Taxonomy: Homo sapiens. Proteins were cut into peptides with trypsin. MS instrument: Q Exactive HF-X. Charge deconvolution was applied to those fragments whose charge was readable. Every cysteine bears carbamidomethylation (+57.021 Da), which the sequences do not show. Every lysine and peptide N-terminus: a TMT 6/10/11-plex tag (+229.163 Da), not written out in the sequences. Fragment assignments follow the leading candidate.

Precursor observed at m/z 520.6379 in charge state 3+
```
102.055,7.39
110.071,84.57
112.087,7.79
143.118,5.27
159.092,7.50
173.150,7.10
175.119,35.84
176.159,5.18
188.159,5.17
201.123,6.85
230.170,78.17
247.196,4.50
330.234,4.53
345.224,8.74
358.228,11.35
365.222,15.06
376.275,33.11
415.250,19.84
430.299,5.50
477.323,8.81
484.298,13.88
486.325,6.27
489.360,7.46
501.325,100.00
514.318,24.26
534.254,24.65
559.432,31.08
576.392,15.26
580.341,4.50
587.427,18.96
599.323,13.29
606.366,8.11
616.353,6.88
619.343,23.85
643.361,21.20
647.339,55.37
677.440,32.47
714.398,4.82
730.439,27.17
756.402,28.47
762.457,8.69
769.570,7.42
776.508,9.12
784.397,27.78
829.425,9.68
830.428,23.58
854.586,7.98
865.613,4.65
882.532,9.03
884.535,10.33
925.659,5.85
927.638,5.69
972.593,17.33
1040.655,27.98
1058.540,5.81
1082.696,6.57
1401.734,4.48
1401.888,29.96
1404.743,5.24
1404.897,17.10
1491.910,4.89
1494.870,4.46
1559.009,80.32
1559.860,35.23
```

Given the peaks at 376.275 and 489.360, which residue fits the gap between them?
The gap amounts to 113.085; the matching residue is leucine or isoleucine (L/I) at residue mass 113.084.

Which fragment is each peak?
y1 +K (376.275) | y2 +I (489.360) | y3 +S (576.392) | y4 +T (677.440) | y5 +V (776.508) | b3 +SCG (534.254) | b4 +L (647.339) | b5 +H (784.397) | a4 (619.343) | a5 (756.402) | Imm-H (110.071) | whole tag (230.170)

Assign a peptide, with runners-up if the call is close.
1. SCGLHVTSIK, probability 99%